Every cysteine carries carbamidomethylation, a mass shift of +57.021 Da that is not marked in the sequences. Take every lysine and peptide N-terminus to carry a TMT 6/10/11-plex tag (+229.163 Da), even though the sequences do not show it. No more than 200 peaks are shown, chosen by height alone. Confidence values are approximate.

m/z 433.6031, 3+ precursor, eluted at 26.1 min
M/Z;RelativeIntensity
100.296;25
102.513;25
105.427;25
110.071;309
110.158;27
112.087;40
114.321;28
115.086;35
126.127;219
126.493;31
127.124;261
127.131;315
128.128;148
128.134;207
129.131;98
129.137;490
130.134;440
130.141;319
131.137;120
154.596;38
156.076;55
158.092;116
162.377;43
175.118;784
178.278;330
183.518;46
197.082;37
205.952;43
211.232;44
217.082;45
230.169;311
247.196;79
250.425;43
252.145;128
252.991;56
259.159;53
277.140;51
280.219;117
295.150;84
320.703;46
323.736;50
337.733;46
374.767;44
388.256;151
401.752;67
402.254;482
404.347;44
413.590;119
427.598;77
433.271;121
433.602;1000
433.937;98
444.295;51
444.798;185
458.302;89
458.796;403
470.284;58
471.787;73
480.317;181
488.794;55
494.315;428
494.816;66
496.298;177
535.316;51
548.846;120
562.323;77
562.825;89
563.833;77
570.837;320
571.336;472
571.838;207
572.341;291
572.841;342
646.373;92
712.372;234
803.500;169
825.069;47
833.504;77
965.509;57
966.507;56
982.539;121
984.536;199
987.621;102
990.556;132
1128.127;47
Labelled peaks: p+++ at 433.602, y1 at 175.118, reporter ion at 129.137, b3++ at 402.254, reporter ion at 130.134, b5++ at 494.315, b4++ at 458.796, reporter ion at 130.141, reporter ion at 127.131, cleaved tag at 230.169, immonium H at 110.071, reporter ion at 127.124, y6 at 712.372, reporter ion at 126.127, reporter ion at 128.134, y4 at 496.298, b3 at 803.500, reporter ion at 128.128, reporter ion at 131.137, y1-NH3 at 158.092, b5 at 987.621, p+++ isotope at 433.937, reporter ion at 129.131, y2-NH3 at 295.150, p-H2O+++ at 427.598, b5++ isotope at 494.816, b2++ at 337.733, immonium R-NH3 at 112.087
Ranking:
1) KSEIAHR (near certain, 98%)
Share of listed intensity explained: 57% | Stretches of unproven order: none

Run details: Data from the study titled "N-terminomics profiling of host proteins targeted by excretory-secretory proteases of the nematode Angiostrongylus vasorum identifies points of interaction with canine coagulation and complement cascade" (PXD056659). Species in the dataset: Canis lupus familiaris and Angiostrongylus vasorum. Sample conditions: material: plasma (citrate); health: healthy; tmt channels: Angiostrongylus vasorum ESP-treated and PBS control, 5 dogs each; extract: post-polymer N-terminal peptides (TAILS). The sample was digested using trypsin. Instrument used: Orbitrap Fusion Lumos. Fragmentation used: HCD.